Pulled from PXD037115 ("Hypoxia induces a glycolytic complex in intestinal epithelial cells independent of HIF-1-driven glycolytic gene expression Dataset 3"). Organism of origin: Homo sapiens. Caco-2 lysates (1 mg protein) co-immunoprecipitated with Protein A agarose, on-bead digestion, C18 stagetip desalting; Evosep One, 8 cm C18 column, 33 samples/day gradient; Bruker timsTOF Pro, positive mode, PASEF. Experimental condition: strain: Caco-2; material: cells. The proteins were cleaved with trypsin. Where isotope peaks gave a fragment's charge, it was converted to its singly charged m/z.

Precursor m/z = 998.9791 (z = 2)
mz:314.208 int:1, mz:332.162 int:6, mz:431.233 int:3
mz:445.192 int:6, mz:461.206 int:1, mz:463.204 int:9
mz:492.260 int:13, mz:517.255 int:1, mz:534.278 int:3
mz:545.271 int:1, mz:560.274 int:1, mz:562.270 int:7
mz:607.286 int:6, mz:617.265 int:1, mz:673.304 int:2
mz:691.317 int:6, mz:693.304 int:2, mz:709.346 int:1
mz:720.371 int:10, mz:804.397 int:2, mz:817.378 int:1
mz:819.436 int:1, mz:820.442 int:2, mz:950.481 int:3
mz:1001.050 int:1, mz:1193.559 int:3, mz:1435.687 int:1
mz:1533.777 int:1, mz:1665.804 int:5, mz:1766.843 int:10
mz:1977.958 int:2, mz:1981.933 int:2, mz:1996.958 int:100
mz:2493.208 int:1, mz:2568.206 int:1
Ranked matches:
- MVTMVEIDQMVIDGC(+57.02)KK (confidence 0.99)
Elemental formula: C83H145N21O27S4
Calculated monoisotopic mass: 1995.9502 Da
Precursor error: -3.3 ppm
Matched intensity: 91%
Annotated peaks: 332.16 -> b3 | 431.23 -> int(VTMV) | 445.19 -> b4-18 | 461.21 -> int(TMVE) | 463.20 -> b4 | 492.26 -> y4 | 534.28 -> a5 | 562.27 -> b5 | 607.29 -> y5 | 673.30 -> b6-18 | 691.32 -> b6 | 709.35 -> y12-18^2 | 720.37 -> y6 | 804.40 -> b7 | 819.44 -> y7 | 950.48 -> y8 | 1193.56 -> y10 | 1435.69 -> y12 | 1665.80 -> y14 | 1766.84 -> y15 | 1996.96 -> p